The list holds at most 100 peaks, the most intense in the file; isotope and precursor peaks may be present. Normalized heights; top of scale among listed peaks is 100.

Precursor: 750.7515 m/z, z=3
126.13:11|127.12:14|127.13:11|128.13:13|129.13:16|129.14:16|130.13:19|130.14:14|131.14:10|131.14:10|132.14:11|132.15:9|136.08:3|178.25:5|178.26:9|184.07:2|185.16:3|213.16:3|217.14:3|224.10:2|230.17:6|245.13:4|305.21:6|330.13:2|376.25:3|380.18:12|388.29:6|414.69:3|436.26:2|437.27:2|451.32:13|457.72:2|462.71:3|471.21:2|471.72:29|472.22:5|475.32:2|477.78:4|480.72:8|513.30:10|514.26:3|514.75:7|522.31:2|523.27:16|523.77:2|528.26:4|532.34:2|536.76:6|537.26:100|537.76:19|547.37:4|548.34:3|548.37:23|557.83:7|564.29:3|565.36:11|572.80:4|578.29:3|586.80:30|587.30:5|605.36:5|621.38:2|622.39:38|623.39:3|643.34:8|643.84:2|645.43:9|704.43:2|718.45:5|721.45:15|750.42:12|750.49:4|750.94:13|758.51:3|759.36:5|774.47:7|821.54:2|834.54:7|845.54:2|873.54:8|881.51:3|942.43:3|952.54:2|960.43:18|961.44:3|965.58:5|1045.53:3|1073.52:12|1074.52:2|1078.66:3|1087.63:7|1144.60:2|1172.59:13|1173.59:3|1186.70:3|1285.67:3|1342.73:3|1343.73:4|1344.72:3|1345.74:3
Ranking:
  [TMTpro]-DH[Oxidation]ADSNIVIMLVGNK[TMTpro]	moderate
Neutral mass: 2249.233 Da
Fragment assignments:
- 537.26: b7^2+
- 622.39: y3
- 586.80: b8^2+
- 471.72: b6-18^2+
- 537.76: b7^2+ isotope
- 130.13: tag reporter
- 960.43: b6
- 129.14: tag reporter
- 129.13: tag reporter
- 721.45: y4
- 130.14: tag reporter
- 127.12: tag reporter
- 1172.59: b8
- 128.13: tag reporter
- 451.32: y1
- 380.18: b4^2+
- 1073.52: b7
- 126.13: tag reporter
- 132.14: tag reporter
- 127.13: tag reporter
- 565.36: y2
- 131.14: tag reporter
- 131.14: tag reporter
- 132.15: tag reporter
- 643.34: b9^2+
- 480.72: b6^2+
- 834.54: y5
- 305.21: tag ion
- 759.36: b4
- 605.36: y3-17
- 965.58: y6
- 587.30: b8^2+ isotope
- 472.22: b6-18^2+ isotope
- 528.26: b7-18^2+
- 245.13: internal-IM
- 213.16: internal-IV
- 578.29: b8-17^2+
- 623.39: y3 isotope
- 961.44: b6 isotope
- 1045.53: a7
- 1078.66: y7
- 548.34: y2-17
- 185.16: internal-IV-28
- 1285.67: b9
- 217.14: internal-IM-28
- 414.69: b5-18^2+
- 1173.59: b8 isotope
- 942.43: b6-18
- 1144.60: a8
- 1074.52: b7 isotope
- 704.43: y4-17
- 643.84: b9^2+ isotope

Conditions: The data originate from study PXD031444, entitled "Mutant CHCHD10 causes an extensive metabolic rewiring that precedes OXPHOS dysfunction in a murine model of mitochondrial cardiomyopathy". Derived from Mus musculus. The sample: material: heart. For digestion, trypsin was used. Precursors were fragmented using HCD; instrument: Orbitrap Fusion Lumos.